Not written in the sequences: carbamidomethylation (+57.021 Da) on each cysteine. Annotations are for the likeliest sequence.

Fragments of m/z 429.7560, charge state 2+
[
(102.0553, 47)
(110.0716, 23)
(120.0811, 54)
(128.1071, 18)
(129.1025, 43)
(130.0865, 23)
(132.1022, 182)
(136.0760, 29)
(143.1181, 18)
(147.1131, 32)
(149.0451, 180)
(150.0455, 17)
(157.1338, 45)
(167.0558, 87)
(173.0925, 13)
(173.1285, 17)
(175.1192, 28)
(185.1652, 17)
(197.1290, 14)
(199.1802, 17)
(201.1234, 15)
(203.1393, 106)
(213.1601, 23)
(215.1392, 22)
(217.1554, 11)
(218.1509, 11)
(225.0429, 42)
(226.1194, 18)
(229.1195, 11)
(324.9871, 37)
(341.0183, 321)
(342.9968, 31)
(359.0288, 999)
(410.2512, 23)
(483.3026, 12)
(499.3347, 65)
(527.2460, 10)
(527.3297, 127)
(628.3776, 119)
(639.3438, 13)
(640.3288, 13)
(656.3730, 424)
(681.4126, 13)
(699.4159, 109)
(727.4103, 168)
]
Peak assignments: 132.1022 y1; 203.1393 y2; 527.3297 b5; 656.3730 b6; 727.4103 b7; 639.3438 b6-NH3; 499.3347 a5; 628.3776 a6; 699.4159 a7; 102.0553 immonium E
Possible identities:
  RVSAIEAL (strong)
Monoisotopic mass: 857.4971 Da
Matched intensity: 37%
Bond coverage: 3 of 7
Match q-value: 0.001
Protein: Multifunctional CCA protein (cca, Q9KPC6)
Precursor neutral mass: 857.497 Da
Residues the ladder does not order: R1-I5

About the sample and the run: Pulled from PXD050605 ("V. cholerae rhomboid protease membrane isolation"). Sample source (organism): Vibrio cholerae O1 biovar El Tor str. N16961. The sample: strain: N16961; material: membrane fraction; fraction: gel band 10. Proteins were subjected to digestion with trypsin. Mass spectrometer used: Orbitrap Fusion Lumos.